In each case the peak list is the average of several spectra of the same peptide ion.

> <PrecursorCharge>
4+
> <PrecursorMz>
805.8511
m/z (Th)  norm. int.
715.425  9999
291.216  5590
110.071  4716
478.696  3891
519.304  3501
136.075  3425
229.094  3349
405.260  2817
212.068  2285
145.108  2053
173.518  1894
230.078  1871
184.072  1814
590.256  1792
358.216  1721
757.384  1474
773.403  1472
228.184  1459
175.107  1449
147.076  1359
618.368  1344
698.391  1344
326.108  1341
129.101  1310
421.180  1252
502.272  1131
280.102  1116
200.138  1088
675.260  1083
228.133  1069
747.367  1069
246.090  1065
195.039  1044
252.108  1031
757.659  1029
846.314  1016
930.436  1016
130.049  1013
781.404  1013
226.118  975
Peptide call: [iTRAQ4plex]-ESNDHNDYNDNNDNNNNMNIPVNNK[iTRAQ4plex]
Est. probability: 0.90
Modifications: an iTRAQ 4-plex tag on the N-terminus and an iTRAQ 4-plex tag on K25; Molecular formula: C122[13C]6H194N42[15N]2O52S; Monoisotopic mass: 3219.3751 Da; Intensity explained: 69%; Bonds covered: 9 of 24; Order taken from the database: E1-D4, H5-N6, Y8-D13, N14-I20
Fragment matches: {"110.071": "imm(H)", "136.075": "imm(Y)", "145.108": "whole tag", "200.138": "internal-NI-CO", "228.133": "internal-NI", "229.094": "internal-NN", "230.078": "internal-ND", "246.090": "internal-NM", "252.108": "internal-HN", "291.216": "y1", "358.216": "y5²⁺", "405.260": "y2", "421.180": "b6²⁺", "478.696": "b7²⁺", "502.272": "y3-NH3", "519.304": "y3", "590.256": "b4", "618.368": "y4", "698.391": "y5-NH3", "715.425": "y5", "846.314": "b13²⁺"}

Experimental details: Sample origin: Plasmodium falciparum. Method used for fragmentation: HCD.